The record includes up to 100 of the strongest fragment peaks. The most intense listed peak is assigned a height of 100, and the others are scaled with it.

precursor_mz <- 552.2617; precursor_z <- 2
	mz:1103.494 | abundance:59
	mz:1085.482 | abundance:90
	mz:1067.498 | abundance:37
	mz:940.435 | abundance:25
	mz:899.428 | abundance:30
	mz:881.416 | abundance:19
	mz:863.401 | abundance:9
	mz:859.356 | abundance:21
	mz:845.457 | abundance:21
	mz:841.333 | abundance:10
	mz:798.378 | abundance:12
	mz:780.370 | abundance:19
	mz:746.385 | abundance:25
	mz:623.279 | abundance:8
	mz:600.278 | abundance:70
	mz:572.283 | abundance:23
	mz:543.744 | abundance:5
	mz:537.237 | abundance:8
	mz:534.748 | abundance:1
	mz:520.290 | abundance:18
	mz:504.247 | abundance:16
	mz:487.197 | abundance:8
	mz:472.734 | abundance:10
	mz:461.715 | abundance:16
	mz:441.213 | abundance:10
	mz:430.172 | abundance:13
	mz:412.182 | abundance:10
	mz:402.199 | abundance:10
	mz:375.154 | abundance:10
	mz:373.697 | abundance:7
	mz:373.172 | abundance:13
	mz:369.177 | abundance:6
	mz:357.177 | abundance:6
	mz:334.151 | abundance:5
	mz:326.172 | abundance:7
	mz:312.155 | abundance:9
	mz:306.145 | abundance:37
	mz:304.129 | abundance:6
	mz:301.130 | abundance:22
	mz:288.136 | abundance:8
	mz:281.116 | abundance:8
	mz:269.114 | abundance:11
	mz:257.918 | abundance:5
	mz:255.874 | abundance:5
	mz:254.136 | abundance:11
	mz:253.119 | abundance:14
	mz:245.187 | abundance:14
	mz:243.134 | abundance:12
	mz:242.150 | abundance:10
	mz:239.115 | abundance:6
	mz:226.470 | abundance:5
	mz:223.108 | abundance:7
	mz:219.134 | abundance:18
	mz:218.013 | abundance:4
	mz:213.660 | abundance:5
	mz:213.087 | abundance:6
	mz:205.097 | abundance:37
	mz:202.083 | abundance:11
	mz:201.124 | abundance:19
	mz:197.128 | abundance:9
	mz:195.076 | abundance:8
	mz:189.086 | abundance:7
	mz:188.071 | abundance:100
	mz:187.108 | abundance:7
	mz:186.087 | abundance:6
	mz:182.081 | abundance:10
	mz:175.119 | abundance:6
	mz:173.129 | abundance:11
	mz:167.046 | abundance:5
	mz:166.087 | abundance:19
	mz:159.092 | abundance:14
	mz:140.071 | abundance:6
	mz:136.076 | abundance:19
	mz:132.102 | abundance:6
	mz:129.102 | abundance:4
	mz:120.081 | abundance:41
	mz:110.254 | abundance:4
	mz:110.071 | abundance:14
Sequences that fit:
* YHEGLPTTW - 99%
Modified residues: none | Molecular formula: C52H70N12O15 | Precursor mass error: +0.4 ppm | Share of listed intensity explained: 30% | Observed mass: 1102.509 Da | Order not fixed by the main ion series: Y1-H2, P6-T7
Assignments: 110.071 [Imm-H], 136.076 [Imm-Y], 159.092 [Imm-W], 205.097 [y1], 288.136 [y2-H2O], 301.130 [b2], 306.145 [y2], 430.172 [b3], 441.213 [b8-H2O++], 487.197 [b4], 504.247 [y4], 543.744 [precursor-NH3++], 572.283 [a5], 600.278 [b5], 780.370 [b7-H2O], 798.378 [b7], 881.416 [b8-H2O], 899.428 [b8]

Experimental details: The biological source of the sample is Homo sapiens. The spectra come from peptides that were not subjected to protease digestion. Mass spectrometer: Orbitrap Ascend.